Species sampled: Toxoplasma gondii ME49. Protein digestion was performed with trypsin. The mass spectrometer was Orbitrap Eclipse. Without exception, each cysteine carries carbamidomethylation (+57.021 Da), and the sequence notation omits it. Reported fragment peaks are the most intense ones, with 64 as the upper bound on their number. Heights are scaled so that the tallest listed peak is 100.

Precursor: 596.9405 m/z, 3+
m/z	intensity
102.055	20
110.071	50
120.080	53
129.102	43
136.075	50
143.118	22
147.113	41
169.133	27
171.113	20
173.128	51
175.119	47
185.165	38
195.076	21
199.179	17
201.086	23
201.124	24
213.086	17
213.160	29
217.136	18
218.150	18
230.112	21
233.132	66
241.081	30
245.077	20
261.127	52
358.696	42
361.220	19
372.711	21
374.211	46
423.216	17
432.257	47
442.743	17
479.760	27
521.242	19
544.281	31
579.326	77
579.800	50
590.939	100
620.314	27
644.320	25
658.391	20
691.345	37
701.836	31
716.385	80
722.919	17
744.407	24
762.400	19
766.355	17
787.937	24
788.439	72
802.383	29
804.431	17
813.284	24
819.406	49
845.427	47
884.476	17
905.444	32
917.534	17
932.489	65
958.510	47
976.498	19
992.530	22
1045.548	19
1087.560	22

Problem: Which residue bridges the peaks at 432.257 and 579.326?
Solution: The gap comes to 147.069. The residue that fits is phenylalanine (F), residue mass 147.068.

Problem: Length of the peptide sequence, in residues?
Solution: 15 amino acid residues.

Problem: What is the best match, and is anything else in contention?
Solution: {"QEEDEAELEHFASVR": "99%"}

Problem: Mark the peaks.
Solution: 102.055 -> imm E, 110.071 -> imm H, 120.080 -> imm F, 175.119 -> y1, 201.086 -> internal-EA, 230.112 -> a2, 241.081 -> b2-17, 245.077 -> internal-ED, 358.696 -> y6^2, 361.220 -> y3, 423.216 -> y7^2, 432.257 -> y4, 479.760 -> y8^2, 544.281 -> y9^2, 579.326 -> y5, 579.800 -> y10^2, 590.939 -> precursor-18^3, 644.320 -> y11^2, 701.836 -> y12^2, 716.385 -> y6, 766.355 -> y13^2, 813.284 -> b7-18, 845.427 -> y7, 958.510 -> y8, 1087.560 -> y9

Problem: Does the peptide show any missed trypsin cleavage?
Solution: None.

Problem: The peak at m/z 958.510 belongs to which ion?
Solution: m/z 958.510 is labelled y8, which refers to the last 8 residues (LEHFASVR), charge 1+.